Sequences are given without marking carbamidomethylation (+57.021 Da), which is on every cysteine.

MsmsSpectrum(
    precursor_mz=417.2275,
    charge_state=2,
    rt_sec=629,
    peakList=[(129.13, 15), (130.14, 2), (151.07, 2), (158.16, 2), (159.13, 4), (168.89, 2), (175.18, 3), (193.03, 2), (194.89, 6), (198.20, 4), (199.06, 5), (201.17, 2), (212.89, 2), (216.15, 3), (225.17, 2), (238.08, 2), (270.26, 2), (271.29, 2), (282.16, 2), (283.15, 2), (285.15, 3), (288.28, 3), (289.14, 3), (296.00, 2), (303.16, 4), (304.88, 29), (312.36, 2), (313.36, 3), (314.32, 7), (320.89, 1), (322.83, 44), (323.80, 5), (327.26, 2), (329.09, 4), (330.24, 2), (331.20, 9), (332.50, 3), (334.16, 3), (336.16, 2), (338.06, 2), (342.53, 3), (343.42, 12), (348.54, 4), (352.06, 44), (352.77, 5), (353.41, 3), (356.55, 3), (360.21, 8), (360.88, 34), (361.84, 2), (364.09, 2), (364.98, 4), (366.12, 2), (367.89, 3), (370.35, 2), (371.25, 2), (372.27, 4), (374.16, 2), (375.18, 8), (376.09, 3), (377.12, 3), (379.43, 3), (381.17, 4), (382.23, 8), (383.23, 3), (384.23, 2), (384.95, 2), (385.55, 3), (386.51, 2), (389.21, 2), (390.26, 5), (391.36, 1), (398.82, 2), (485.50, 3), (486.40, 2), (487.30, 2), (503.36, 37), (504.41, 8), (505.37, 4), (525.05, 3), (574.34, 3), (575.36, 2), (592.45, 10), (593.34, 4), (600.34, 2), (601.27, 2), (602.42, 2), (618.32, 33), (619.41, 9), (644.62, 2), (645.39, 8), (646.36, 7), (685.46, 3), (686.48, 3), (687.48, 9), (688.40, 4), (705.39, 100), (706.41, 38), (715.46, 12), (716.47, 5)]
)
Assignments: 288.28 y2 | 375.18 y3 | 503.36 y4 | 618.32 y5 | 705.39 y6 | 216.15 b2 | 331.20 b3 | 352.06 b6^2+ | 270.26 y2-18 | 198.20 b2-18 | 199.06 b2-17 | 303.16 a3 | 376.09 y3 M+1 | 504.41 y4 M+1 | 619.41 y5 M+1 | 706.41 y6 M+1
Suggested sequence: KSDQSRL
Confidence: 99%
Other possibilities: -
Mods: none | Precursor mass error: +0.2 ppm | Matched intensity: 44% | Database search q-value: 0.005 | From protein: Keratin, type II cytoskeletal 1 (KRT1, P04264) | Residues: 246-252 | Species: Homo sapiens | Precursor neutral mass: 832.440 Da

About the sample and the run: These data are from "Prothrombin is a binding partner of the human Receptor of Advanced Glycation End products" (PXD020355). The sample was obtained from Homo sapiens. The study searched for new binding partners of the receptor for advanced glycation end products (RAGE) in human plasma. It used pull-down assays with the RAGE ectodomain, separated the bound proteins by SDS-PAGE, and identified excised gel bands by LC-MS/MS. Each run is one gel spot or band from a pull-down experiment. The sample: material: plasma; extract: pull-down eluate, SDS-PAGE gel band, trypsin and chymotrypsin in-gel digest; fraction: gel spot 35. Protease for the digest: chymotrypsin. Acquisition details: instrument LTQ Orbitrap, fragmentation CID. Fragment m/z values are accurate only to about 0.5.